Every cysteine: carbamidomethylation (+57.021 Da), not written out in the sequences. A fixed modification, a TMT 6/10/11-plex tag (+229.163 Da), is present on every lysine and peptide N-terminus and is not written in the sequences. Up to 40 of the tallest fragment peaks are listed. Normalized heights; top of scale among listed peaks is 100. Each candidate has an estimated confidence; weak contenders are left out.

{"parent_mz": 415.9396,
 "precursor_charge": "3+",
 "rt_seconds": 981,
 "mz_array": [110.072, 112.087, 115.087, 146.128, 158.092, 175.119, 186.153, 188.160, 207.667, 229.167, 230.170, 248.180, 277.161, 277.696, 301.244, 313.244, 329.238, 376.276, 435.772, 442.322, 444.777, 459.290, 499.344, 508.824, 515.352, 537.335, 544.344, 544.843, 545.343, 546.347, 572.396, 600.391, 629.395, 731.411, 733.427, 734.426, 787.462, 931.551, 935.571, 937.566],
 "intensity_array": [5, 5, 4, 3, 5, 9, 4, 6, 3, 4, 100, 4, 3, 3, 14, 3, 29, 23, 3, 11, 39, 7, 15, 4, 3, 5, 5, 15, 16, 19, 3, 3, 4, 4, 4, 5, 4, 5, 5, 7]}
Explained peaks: 112.087 immonium R-NH3, 230.170 cleaved tag, 301.244 a1, 329.238 b1, 376.276 y1, 435.772 b6^2+, 442.322 b2, 459.290 y6^2+, 499.344 b3, 515.352 y2-NH3, 572.396 a4, 600.391 b4, 629.395 y3-NH3, 787.462 y5-NH3
Candidates: {"VIGTNRK": "firm"}
Molecular formula: C49[13C]8H102N14[15N]2O14
Precursor mass error: -0.1 ppm
Intensity explained: 55%
Taxon: Homo sapiens
Stretches of unproven order: N5-R6

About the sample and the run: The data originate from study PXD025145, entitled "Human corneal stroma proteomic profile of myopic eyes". Species: Homo sapiens. Recorded for this sample: run type: fraction series; material: corneal stroma tissue (surgical lenticule); clinical group: myopia; tmt channels: low myopia (3 pools) and high myopia (3 pools); fraction: fraction 14. The sample was digested using trypsin. Data were collected with HCD fragmentation on Q Exactive.